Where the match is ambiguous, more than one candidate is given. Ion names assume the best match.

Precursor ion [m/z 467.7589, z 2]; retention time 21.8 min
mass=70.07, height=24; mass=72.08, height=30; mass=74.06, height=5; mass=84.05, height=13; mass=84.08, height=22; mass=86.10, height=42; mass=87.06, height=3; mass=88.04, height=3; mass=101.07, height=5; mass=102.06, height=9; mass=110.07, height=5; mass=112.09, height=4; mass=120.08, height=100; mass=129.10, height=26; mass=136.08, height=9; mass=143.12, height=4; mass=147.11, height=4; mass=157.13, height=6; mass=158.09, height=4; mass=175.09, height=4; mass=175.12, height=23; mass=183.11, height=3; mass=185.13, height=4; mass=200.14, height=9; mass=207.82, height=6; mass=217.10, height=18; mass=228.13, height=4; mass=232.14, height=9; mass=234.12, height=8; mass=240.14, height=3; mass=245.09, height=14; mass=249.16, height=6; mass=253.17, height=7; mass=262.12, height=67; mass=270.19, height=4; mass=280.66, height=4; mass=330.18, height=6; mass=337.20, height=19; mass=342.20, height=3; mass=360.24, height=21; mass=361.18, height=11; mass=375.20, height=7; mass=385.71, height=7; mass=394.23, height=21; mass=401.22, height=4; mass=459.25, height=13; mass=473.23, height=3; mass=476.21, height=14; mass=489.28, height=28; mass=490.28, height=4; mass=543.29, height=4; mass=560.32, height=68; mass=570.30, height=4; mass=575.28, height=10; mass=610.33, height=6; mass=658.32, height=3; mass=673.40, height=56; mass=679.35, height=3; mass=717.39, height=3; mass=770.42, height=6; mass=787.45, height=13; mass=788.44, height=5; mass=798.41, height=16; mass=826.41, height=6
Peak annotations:
175.12	y1
232.14	y2
360.24	y3
489.28	y4
560.32	y5
280.66	y5^2+
673.40	y6
337.20	y6^2+
787.45	y7
394.23	y7^2+
262.12	b2
375.20	b3
575.28	b5
158.09	y1-NH3
543.29	y5-NH3
770.42	y7-NH3
385.71	y7-NH3^2+
245.09	b2-NH3
234.12	a2
459.25	prec-NH3^2+
157.13	int(LA-CO)
185.13	int(LA)
200.14	int(NL-CO)
228.13	int(NL)
84.05	immonium E-H2O
84.08	immonium K-NH3
86.10	immonium L/I
87.06	immonium N
102.06	immonium E
112.09	immonium R-NH3
120.08	immonium F
Potential peptides:
* FNLAEKGR (almost certain)
PTMs: none; Chemical formula: C41H67N13O12; Explained intensity: 71%; Bonds covered: 7 of 7; Neutral mass: 933.503 Da; Order taken from the database: none

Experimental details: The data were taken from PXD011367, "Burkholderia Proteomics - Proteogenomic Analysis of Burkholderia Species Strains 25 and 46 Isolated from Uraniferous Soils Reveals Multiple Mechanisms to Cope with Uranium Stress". Sample from Burkholderia sp. H5.7(2011). Recorded for this sample: strain: SRS-46; genome: SAMN08567954; material: cells; treatment: untreated (no uranium); dose: 0 µM uranium; time: 1 day; medium: 4 M medium with 0.04% yeast extract. The digest was prepared with trypsin. Spectra from Q Exactive.